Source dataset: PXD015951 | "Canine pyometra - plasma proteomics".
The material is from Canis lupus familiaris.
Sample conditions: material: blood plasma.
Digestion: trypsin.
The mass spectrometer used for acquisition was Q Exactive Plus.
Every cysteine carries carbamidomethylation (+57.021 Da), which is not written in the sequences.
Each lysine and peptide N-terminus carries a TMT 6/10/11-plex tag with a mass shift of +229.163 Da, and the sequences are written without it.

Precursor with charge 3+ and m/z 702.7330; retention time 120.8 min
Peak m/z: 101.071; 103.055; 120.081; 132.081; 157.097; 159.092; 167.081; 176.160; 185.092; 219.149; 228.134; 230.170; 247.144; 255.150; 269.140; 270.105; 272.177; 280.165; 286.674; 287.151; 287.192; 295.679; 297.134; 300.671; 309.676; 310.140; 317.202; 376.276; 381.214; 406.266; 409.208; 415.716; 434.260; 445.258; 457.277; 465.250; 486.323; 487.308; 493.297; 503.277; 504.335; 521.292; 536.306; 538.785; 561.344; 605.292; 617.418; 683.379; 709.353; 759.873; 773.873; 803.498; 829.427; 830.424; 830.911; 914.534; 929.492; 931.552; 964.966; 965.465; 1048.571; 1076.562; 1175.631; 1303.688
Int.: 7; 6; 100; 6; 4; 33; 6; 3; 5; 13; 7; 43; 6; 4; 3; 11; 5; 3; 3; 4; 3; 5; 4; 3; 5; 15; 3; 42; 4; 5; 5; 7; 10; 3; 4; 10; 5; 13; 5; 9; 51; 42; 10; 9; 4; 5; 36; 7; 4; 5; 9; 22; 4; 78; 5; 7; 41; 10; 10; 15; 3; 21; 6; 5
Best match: GFSPPDVFVQWLQK
Confidence: 0.99
Theoretical neutral mass: 2105.1715 Da; Bond coverage: 11 of 13; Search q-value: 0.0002; Stretches of unproven order: P4-D6
Fragment annotation:
101.07  imm(Q)
120.08  imm(F)
157.10  internal SP-CO
159.09  imm(W)
167.08  internal SP-H2O
185.09  internal SP
219.15  internal VF-CO
228.13  internal VQ
230.17  intact tag
247.14  internal VF
287.19  b1
310.14  internal PPD
376.28  y1
406.27  a2
409.21  internal PPDV
434.26  b2
486.32  y2-H2O
487.31  y2-NH3
493.30  a3
503.28  b3-H2O
504.34  y2
521.29  b3
617.42  y3
803.50  y4
830.42  b6
914.53  y5-NH3
929.49  b7
931.55  y5
1048.57  a8
1076.56  b8
1175.63  b9
1303.69  b10